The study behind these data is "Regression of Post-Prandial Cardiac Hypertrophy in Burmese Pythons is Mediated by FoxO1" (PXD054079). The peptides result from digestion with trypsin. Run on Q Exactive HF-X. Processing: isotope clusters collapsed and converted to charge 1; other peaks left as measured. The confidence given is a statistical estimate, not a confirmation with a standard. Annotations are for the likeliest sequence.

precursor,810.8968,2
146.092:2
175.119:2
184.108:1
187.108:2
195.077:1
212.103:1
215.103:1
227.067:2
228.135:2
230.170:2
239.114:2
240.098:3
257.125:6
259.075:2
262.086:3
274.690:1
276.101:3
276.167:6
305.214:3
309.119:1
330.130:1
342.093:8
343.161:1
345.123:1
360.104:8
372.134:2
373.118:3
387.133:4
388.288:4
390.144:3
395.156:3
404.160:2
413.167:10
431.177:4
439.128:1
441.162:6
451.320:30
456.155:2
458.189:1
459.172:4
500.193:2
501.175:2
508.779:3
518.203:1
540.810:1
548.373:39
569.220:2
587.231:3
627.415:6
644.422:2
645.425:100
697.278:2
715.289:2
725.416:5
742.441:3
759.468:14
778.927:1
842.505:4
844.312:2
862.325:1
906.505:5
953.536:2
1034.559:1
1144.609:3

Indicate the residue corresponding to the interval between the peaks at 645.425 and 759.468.
The gap is 114.043, which matches asparagine (N), residue mass 114.043.

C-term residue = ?
The residue is lysine (K).

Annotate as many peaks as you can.
451.32 -> y1, 548.37 -> y2, 645.43 -> y3, 759.47 -> y4, 906.51 -> y5, 1034.56 -> y6, 360.10 -> b3, 459.17 -> b4, 587.23 -> b5, 715.29 -> b6, 862.33 -> b7, 627.42 -> y3-H2O, 742.44 -> y4-NH3, 842.51 -> y5-CH4SO, 227.07 -> b2-H2O, 342.09 -> b3-H2O, 441.16 -> b4-H2O, 569.22 -> b5-H2O, 697.28 -> b6-H2O, 844.31 -> b7-H2O, 431.18 -> a4, 184.11 -> int NP-CO, 187.11 -> int DV-CO, 212.10 -> int NP, 215.10 -> int DV, 228.14 -> int VQ, 257.13 -> int QQ, 262.09 -> int M[+15.9949]N, 276.10 -> int QM[+15.9949], 330.13 -> int DDV, 343.16 -> int DVQ, 390.14 -> int QM[+15.9949]N, 404.16 -> int QQM[+15.9949], 458.19 -> int DDVQ, 518.20 -> int QQM[+15.9949]N, 305.21 -> whole tag

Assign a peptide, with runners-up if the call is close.
1. EDDVQQM[+15.9949]NPPK[+304.2071] | 99%

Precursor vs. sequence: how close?
m/z calculated: 810.8966. Resulting error: +0.3 ppm.

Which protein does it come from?
Myosin heavy chain, cardiac muscle isoform isoform X3 (LOC103050634, A0A9F2QWV4), residues 160 to 170.

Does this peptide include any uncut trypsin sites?
No site was missed.